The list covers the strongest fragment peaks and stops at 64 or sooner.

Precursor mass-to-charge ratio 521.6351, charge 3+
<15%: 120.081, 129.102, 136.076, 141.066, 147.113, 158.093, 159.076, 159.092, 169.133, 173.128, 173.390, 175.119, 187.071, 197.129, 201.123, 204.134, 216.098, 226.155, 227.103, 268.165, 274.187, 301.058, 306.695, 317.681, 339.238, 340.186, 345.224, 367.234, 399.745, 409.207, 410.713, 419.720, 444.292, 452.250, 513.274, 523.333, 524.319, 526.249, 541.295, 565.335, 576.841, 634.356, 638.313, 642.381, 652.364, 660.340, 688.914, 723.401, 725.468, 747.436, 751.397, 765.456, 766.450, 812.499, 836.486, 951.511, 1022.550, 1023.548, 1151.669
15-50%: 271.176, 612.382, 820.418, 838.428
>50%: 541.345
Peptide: GEPKPELSLAPVAVR 0.99
PTMs: none | Precursor mass error: +0.4 ppm | Explained intensity: 81% | Stretches of unproven order: G1-E2, P3-K4, P5-E6
Peak annotations:
ion	m/z
y5	541.345
y5++	271.176
y6	612.382
b8	838.428
b8-H2O	820.418
y3	345.224
b2	187.071
a2	159.076
int. PKPELS	652.364
y4	444.292
int. PK	226.155
y1	175.119
int. PV-CO	169.133
b9	951.511
y7	725.468
y11	1151.669
int. EP	227.103
int. PEL	340.186
int. PKPEL	565.335
int. LS	201.123
y8	812.499
y6++	306.695
int. LS-CO	173.128
int. APV	268.165
b6	638.313
int. PV	197.129
b7	751.397
y2	274.187
b10 isotope	1023.548
b10	1022.550
y13++	688.914
b8-H2O++	410.713
b8++	419.720
int. PVAV	367.234
y5-NH3	524.319
int. EPKP	452.250
y1-NH3	158.093
a7	723.401

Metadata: Label-free metaproteomics of stool microbes from healthy volunteers and ulcerative colitis patients, run in parallel with 16S rRNA sequencing, to find proteins differing between the groups. A subset of samples was also enriched with a biotinylated fluorophosphonate probe to profile active serine hydrolases. Conditions of this sample: organism: human gut microbiota; material: fecal microbes (stool). The digesting enzyme was trypsin. Spectra were recorded on Orbitrap Fusion using HCD fragmentation.